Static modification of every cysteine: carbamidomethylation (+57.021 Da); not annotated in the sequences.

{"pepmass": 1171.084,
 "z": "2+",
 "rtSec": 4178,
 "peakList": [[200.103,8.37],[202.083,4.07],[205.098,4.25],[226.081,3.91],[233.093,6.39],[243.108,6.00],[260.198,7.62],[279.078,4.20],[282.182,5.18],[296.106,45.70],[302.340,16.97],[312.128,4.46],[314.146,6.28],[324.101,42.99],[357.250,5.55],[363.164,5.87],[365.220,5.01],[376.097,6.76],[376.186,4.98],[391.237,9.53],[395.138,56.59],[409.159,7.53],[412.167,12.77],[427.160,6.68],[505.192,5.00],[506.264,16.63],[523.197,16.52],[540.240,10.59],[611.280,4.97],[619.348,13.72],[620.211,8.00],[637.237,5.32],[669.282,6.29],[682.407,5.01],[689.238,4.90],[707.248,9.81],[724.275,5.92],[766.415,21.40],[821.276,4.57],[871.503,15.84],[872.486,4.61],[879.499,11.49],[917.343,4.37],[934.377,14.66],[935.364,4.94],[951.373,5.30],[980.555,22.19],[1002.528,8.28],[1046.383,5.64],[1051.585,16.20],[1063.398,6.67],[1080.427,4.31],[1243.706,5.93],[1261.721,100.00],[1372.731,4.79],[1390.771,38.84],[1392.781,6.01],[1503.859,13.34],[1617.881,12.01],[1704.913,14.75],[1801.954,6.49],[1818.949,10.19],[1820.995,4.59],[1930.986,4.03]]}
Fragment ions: [(260.198, "y2 +IK"), (391.237, "y3 +M"), (506.264, "y4 +D"), (619.348, "y5 +L"), (766.415, "y6 +F"), (879.499, "y7 +L"), (980.555, "y8 +T"), (1051.585, "y9 +A"), (1261.721, "y11 +PL"), (1390.771, "y12 +E"), (1503.859, "y13 +L"), (1617.881, "y14 +N"), (1704.913, "y15 +S"), (1818.949, "y16 +N"), (324.101, "b2 +CY"), (395.138, "b3 +A"), (523.197, "b4 +Q"), (637.237, "b5 +N"), (724.275, "b6 +S"), (1080.427, "b9 +NLE"), (1243.706, "y11-18"), (1372.731, "y12-18"), (1801.954, "y16-17"), (505.192, "b4-18"), (620.211, "b5-17"), (707.248, "b6-17"), (821.276, "b7-17"), (934.377, "b8-17"), (1063.398, "b9-17"), (296.106, "a2"), (200.103, "int(AQ)"), (202.083, "int(NS)"), (243.108, "int(QN)"), (282.182, "int(PLA)"), (314.146, "int(AQN)"), (363.164, "int(YAQ)"), (376.186, "int(FLD)")]
Candidate: CYAQNSNLEPLATLFLDMIK
Match probability: 0.99
Close rivals: none in contention
Mods: only the fixed ones; Chemical formula: C104H165N25O32S2; Monoisotopic mass: 2340.1494 Da; Bond coverage: 16 of 19; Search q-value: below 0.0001; Precursor neutral mass: 2340.153 Da; Stretches of unproven order: C1-Y2, P10-L11, I19-K20

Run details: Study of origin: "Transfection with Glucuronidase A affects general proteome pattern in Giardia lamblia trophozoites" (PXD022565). In terms of species, the sample is from Giardia duodenalis assemblage B. Sample details: strain: WBC6; material: trophozoites; genotype: wild type (untransfected); medium: modified TYI-S-33. Digestion was done with trypsin. Peptides were fragmented with HCD and the spectra were recorded on Q Exactive HF.